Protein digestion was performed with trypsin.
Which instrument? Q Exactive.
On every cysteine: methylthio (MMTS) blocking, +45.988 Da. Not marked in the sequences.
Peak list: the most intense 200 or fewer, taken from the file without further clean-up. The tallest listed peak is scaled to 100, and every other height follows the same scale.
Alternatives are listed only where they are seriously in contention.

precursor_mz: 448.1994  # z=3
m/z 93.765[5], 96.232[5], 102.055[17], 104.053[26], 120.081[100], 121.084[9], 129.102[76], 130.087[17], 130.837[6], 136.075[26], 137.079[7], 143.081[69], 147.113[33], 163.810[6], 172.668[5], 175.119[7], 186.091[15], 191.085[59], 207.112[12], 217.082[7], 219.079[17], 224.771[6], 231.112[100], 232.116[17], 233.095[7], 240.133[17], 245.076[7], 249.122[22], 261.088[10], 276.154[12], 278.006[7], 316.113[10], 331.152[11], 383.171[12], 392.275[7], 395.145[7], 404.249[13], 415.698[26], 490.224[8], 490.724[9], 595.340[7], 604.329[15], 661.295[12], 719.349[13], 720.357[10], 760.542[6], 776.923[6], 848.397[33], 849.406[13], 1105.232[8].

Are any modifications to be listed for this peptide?
Negative.

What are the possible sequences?
EFSMEDAEKEK (confidence 0.99)

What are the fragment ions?
102.055  a(1)
104.053  imm(M)
120.081  imm(F)
121.084  imm(F) M+1
129.102  y(1)-18
130.087  y(1)-17
147.113  y(1)
249.122  a(2)
276.154  y(2)
316.113  int EDA
404.249  y(3)
415.698  y(7)-18(2+)
490.224  y(8)(2+)
490.724  y(8)(2+) M+1
604.329  y(5)
719.349  y(6)
720.357  y(6) M+1
848.397  y(7)
849.406  y(7) M+1

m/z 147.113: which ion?
At m/z 147.113 the ion is y(1), which denotes the last residue (K), charge 1+.

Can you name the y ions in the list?
y1, y2, y3, y5, y6, y7 and y8.